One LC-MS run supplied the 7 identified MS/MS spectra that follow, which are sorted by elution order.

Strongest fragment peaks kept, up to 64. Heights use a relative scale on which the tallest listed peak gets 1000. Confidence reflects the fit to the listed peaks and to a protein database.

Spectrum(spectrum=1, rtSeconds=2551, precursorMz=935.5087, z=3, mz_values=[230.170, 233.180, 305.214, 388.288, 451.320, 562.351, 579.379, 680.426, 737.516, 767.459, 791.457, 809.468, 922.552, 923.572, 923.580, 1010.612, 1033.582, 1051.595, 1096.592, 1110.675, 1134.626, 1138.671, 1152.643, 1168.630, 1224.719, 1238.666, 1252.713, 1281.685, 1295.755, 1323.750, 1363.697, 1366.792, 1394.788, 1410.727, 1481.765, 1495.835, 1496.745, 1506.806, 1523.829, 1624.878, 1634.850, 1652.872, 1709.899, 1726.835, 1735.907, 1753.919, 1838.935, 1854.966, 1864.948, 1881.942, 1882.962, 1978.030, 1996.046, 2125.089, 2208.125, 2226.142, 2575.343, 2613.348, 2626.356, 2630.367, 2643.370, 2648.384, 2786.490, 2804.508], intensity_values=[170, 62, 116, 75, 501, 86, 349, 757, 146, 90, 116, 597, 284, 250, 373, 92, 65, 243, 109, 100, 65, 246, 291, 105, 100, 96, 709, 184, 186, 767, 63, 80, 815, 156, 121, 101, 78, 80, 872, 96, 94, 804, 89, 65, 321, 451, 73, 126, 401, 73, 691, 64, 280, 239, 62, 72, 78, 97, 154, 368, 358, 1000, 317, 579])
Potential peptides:
1) (tmtpro)-K(tmtpro)ADSQNAAEETELETQK(tmtpro), probability 99%
Fragment matches:
  1523.829 b9+
  1394.788 b8+
  1652.872 b10+
  1323.750 b7+
  680.426 y3+
  1252.713 b6+
  1882.962 b12+
  809.468 y4+
  2804.508 precursor+
  451.320 y1+
  1753.919 b11+
  1864.948 b12-H2O+
  923.580 b3+
  579.379 y2+
  1735.907 b11-H2O+
  1152.643 y7+
  922.552 y5+
  1996.046 b13+
  1138.671 b5+
  1051.595 y6+
  2125.089 b14+
  1295.755 a7+
  1281.685 y8+
  1410.727 y9+
  737.516 b1+
  1854.966 a12+
  1481.765 y10+
  305.214 whole tag
  791.457 y4-H2O+
  1495.835 a9+
  1224.719 a6+
  1110.675 a5+
  1624.878 a10+
  1634.850 b10-H2O+
  1010.612 b4+
  562.351 y2-NH3+
  1506.806 b9-NH3+
  1366.792 a8+
  1881.942 y14+
  2226.142 b15+
  1134.626 y7-H2O+
  1033.582 y6-H2O+
  1978.030 b13-H2O+
  2208.125 b15-H2O+

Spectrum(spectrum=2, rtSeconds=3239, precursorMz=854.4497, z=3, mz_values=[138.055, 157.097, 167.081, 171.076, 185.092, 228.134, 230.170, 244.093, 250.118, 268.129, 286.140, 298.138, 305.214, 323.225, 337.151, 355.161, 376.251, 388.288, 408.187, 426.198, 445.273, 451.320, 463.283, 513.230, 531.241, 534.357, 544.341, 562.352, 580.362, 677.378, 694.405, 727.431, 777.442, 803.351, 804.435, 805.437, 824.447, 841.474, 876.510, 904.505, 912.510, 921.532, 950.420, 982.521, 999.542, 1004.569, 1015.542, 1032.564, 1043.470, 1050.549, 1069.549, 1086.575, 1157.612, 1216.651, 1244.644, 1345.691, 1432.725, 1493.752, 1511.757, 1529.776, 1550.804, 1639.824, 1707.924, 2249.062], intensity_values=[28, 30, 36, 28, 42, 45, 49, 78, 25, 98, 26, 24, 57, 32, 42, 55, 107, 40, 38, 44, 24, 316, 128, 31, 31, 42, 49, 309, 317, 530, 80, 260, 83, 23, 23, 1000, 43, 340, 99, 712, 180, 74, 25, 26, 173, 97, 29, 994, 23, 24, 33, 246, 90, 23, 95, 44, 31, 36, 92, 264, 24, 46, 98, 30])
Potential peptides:
1) (tmtpro)-ASVDQVQPSTSASSANFEK(tmtpro), probability 99%
Fragment matches:
  805.437 b5+
  1032.564 b7+
  904.505 b6+
  677.378 b4+
  841.474 y4+
  580.362 y2+
  451.320 y1+
  562.352 b3+
  1529.776 y12+
  727.431 y3+
  1086.575 y7+
  912.510 y5+
  999.542 y6+
  463.283 b2+
  376.251 b1+
  876.510 a6+
  268.129 internal-PST-H2O
  1004.569 a7+
  1244.644 y9+
  1511.757 y12-H2O+
  1157.612 y8+
  777.442 a5+
  244.093 internal-DQ
  305.214 whole tag
  544.341 b3-H2O+
  1639.824 y13-H2O+
  228.134 internal-QV
  1345.691 y10+
  824.447 y4-NH3+
  185.092 internal-PS
  534.357 a3+
  167.081 internal-PS-H2O
  1069.549 y7-NH3+
  531.241 internal-PSTSAS
  1432.725 y11+
  157.097 internal-PS-CO
  1015.542 b7-NH3+
  286.140 internal-PST
  982.521 y6-NH3+
  445.273 b2-H2O+
  1216.651 b9+

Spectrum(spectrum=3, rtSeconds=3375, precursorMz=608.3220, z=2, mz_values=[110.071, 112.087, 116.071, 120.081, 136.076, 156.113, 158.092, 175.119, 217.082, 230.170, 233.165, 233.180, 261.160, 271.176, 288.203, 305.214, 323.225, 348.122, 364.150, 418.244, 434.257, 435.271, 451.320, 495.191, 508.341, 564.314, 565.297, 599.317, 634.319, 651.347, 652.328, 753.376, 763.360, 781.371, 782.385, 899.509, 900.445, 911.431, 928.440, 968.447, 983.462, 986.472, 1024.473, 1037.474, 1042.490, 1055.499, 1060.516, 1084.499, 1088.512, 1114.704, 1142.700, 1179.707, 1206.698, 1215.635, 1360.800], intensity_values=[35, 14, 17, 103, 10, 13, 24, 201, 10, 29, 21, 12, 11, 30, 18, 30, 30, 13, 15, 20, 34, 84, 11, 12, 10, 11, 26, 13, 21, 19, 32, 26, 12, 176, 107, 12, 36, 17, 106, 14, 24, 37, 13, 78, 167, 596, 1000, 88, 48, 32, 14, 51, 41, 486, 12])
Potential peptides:
1) (tmtpro)-EMSEFIR, probability 99%
Fragment matches:
  1215.635 precursor+
  175.119 y1+
  781.371 b4+
  782.385 y6+
  928.440 b5+
  120.081 immonium F
  435.271 y3+
  900.445 a5+
  434.257 b1+
  652.328 b3+
  271.176 y2-NH3+
  305.214 whole tag
  565.297 b2+
  753.376 a4+
  158.092 y1-NH3+
  634.319 b3-H2O+
  418.244 y3-NH3+
  651.347 y5+
  288.203 y2+
  364.150 internal-SEF
  112.087 immonium R-NH3
  599.317 precursor-H2O++
  348.122 internal-MSE
  495.191 internal-MSEF
  763.360 b4-H2O+
  564.314 y4+

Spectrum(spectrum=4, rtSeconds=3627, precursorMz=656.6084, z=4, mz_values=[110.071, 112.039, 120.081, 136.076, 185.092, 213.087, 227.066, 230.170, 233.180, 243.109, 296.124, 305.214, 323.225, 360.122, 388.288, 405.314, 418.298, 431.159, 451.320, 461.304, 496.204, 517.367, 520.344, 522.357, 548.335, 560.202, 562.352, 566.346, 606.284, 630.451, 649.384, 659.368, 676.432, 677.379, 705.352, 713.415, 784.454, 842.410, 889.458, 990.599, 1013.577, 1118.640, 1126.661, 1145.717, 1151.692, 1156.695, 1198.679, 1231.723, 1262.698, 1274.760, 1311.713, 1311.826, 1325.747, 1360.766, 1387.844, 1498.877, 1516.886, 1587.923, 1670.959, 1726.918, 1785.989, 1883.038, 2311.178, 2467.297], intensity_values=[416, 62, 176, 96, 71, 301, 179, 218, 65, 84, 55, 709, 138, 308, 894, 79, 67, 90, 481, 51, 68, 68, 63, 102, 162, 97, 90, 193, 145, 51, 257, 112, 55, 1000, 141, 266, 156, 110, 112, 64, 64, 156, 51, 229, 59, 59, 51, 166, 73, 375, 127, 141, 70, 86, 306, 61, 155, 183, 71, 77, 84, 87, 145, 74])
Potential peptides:
1) (ac)-SDK(tmtpro)PDM(ox)AEIEK(tmtpro)FDK(tmtpro), probability 99%
Fragment matches:
  677.379 b3+
  305.214 whole tag
  451.320 y1+
  1274.760 y5+
  360.122 internal-PDM(ox)
  1387.844 y6+
  713.415 y3+
  649.384 a3+
  1145.717 y4+
  566.346 y2+
  1587.923 y8+
  227.066 b2-H2O+
  120.081 immonium F
  548.335 y2-H2O+
  1516.886 y7+
  659.368 b3-H2O+
  889.458 b5+
  560.202 internal-PDM(ox)AE
  431.159 internal-PDM(ox)A
  1883.038 y11-CH4SO+
  1785.989 y10-CH4SO+
  1670.959 y9-CH4SO+
  1498.877 y7-H2O+

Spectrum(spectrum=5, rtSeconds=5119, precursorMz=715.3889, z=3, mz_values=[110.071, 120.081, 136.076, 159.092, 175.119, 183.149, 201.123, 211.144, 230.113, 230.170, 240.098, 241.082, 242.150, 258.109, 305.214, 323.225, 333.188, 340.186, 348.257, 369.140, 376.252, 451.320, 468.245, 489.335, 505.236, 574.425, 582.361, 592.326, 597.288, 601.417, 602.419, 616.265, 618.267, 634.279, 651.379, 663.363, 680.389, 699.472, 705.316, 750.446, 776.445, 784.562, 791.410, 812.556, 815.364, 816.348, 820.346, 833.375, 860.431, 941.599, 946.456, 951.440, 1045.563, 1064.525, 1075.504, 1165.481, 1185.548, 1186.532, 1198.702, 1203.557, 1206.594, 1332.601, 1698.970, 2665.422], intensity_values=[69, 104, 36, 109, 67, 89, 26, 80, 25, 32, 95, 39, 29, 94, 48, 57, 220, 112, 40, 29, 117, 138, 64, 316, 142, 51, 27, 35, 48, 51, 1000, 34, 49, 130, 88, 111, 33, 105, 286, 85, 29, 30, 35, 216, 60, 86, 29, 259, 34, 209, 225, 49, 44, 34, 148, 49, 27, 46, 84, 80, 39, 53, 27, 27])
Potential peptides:
1) (tmtpro)-ALLPLEQELQAEGDGTR, probability 99%
Fragment matches:
  602.419 b3+
  489.335 b2+
  705.316 y7+
  833.375 y8+
  946.456 y9+
  333.188 y3+
  812.556 b5+
  941.599 b6+
  1075.504 y10+
  505.236 y5+
  634.279 y6+
  376.252 b1+
  340.186 internal-PLE
  699.472 b4+
  240.098 internal-EQ-H2O
  258.109 internal-EQ
  183.149 internal-LP-CO
  816.348 y8-NH3+
  1198.702 b8+
  1203.557 y11+
  211.144 internal-LP
  175.119 y1+
  468.245 internal-PLEQ
  815.364 y8-H2O+
  1332.601 y12+
  574.425 a3+
  305.214 whole tag
  597.288 internal-PLEQE
  1186.532 y11-NH3+
  348.257 a1+
  616.265 y6-H2O+
  784.562 a5+
  242.150 internal-LQ
  1185.548 y11-H2O+
  230.113 internal-EQ-CO

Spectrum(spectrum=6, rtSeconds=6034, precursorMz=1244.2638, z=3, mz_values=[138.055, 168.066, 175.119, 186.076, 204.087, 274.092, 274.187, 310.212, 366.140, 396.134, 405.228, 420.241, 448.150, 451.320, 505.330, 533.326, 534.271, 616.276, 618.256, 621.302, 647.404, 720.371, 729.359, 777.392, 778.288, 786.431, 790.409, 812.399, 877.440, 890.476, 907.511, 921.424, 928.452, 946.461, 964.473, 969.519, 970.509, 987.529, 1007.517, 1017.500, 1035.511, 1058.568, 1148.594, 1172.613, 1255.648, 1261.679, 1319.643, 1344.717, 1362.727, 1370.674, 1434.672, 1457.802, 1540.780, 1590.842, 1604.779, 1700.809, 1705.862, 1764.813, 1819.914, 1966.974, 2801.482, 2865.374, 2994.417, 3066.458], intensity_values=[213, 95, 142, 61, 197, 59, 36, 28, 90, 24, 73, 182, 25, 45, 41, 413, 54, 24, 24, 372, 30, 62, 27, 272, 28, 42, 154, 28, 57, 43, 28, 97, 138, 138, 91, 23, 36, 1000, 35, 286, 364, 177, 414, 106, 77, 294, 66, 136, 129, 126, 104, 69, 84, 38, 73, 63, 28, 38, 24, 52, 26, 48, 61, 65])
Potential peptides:
1) (tmtpro)-DIPC(cam)SSALLTIDDNFC(cam)GLDM(ox)NAPLGVSEMVR, probability 99%
Fragment matches:
  987.529 y9+
  1148.594 b8+
  533.326 b2+
  621.302 y5+
  1035.511 b7+
  1261.679 b9+
  1017.500 b7-H2O+
  777.392 y7+
  420.241 b1+
  1058.568 y10+
  790.409 b4+
  175.119 y1+
  946.461 b6-H2O+
  1344.717 b10-H2O+
  1362.727 b10+
  1370.674 y13-CH4SO+
  1172.613 y11+
  1434.672 y13+
  964.473 b6+
  1540.780 y15-CH4SO+
  1255.648 y12-CH4SO+
  1604.779 y15+
  405.228 y3+
  1457.802 b11-H2O+
  1319.643 y12+
  1700.809 y16-CH4SO+
  720.371 y6+
  877.440 b5+
  534.271 y4+
  1966.974 b15+
  890.476 y8+
  505.330 a2+
  1764.813 y16+
  1590.842 b12+
  274.187 y2+
  970.509 y9-NH3+
  1007.517 a7+
  1705.862 b13+
  448.150 internal-DM(ox)NA
  1819.914 b14+
  616.276 internal-PC(cam)SSAL
  969.519 y9-H2O+

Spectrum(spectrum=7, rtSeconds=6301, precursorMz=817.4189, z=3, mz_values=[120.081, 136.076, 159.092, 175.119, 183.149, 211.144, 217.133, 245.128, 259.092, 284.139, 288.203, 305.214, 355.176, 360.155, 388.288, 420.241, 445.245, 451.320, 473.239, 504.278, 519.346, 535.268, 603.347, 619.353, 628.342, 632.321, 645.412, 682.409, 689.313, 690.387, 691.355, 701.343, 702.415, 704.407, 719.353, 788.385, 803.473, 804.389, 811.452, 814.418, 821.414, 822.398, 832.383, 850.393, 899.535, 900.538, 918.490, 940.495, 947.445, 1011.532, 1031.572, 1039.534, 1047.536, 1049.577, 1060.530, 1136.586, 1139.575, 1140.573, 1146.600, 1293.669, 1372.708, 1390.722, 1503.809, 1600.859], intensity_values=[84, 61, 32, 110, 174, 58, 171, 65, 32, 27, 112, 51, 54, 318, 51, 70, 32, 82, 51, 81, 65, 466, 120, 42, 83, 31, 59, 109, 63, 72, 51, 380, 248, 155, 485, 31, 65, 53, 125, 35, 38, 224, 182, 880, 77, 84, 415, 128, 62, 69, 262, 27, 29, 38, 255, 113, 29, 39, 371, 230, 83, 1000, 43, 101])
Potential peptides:
1) (tmtpro)-DDPSMPLPFDLTDVVSEIR, probability 99%
Fragment matches:
  1390.722 y12+
  850.393 b5+
  719.353 b4+
  535.268 b2+
  918.490 y8+
  701.343 b4-H2O+
  1146.600 y10+
  360.155 internal-PFD
  1031.572 y9+
  1060.530 b7+
  702.415 y6+
  1293.669 y11+
  822.398 a5+
  832.383 b5-H2O+
  183.149 internal-PL-CO
  217.133 internal-PF-CO
  603.347 y5+
  288.203 y2+
  175.119 y1+
  1600.859 y14+
  120.081 immonium F
  1372.708 y12-H2O+
  504.278 y4+
  420.241 b1+
  245.128 internal-PF
  689.313 internal-PFDLTD
  947.445 b6+
  211.144 internal-PL
  473.239 internal-LPFD
  691.355 a4+
  305.214 whole tag
  1503.809 y13+
  1140.573 b8-H2O+ isotope
  632.321 b3+
  1139.575 b8-H2O+

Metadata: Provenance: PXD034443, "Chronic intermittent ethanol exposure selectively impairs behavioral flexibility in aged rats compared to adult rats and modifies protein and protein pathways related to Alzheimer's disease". Species: Rattus norvegicus. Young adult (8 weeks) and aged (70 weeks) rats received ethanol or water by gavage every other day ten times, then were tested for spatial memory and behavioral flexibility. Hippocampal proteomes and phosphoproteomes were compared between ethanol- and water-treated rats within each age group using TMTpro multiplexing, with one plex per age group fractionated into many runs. Conditions of this sample: material: hippocampus; time: young adult (8 weeks old at start); tmt mix: ethanol gavage and water gavage rats; fraction: 20. Protease used: trypsin. Instrument: Q Exactive HF.